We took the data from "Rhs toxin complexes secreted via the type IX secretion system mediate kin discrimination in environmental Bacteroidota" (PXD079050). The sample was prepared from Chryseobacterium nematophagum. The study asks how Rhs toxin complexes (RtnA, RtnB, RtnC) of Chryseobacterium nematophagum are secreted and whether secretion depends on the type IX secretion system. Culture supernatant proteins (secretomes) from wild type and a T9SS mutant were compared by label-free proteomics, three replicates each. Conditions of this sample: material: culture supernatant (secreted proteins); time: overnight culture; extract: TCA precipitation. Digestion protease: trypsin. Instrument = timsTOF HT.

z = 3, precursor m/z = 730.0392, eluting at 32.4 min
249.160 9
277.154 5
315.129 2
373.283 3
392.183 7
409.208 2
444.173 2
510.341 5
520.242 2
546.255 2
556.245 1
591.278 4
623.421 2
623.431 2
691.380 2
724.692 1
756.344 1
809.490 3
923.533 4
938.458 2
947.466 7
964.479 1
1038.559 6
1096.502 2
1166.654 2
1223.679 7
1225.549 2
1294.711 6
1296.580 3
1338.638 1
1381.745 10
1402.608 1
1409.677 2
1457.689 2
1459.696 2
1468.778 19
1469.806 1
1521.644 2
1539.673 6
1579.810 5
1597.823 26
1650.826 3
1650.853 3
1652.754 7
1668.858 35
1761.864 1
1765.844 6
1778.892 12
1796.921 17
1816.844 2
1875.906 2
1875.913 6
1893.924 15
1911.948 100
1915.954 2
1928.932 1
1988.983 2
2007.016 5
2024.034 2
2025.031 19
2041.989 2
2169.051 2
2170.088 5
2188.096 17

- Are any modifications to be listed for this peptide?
  Modifications to report: none.

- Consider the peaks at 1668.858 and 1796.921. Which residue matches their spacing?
  With a residue mass of 128.059, glutamine (Q) matches the gap of 128.063.

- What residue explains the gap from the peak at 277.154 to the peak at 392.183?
  The distance between the peaks is 115.029, which fits the residue mass of aspartate (D), 115.027.

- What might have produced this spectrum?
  {"YLDQAESSAGKDNGEIHLLK": "near certain, 99%"}

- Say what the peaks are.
  a2 at 249.160; b2 at 277.154; DQA internal at 315.129; y3 at 373.283; b3 at 392.183; DQAE internal at 444.173; y4 at 510.341; b4 at 520.242; b5 at 591.278; y5 at 623.421; y13++ at 691.380; y7 at 809.490; y8 at 923.533; y18-H2O++ at 947.466; y9 at 1038.559; y10 at 1166.654; y11 at 1223.679; y12 at 1294.711; y13 at 1381.745; y14 at 1468.778; y15-H2O at 1579.810; y15 at 1597.823; y16-H2O at 1650.853; y16 at 1668.858; y17-H2O at 1778.892; y17 at 1796.921; y18-H2O at 1893.924; y18 at 1911.948; y19-H2O at 2007.016; y19 at 2025.031; b19 at 2041.989; parent at 2188.096

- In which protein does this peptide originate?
  Tetratricopeptide repeat protein (D1632_02205, A0A3M7LGY9), residues 97 to 116.

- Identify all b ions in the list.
  b2, b3, b4, b5 and b19.

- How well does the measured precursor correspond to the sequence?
  m/z (calc) = 730.0342; error = +6.8 ppm.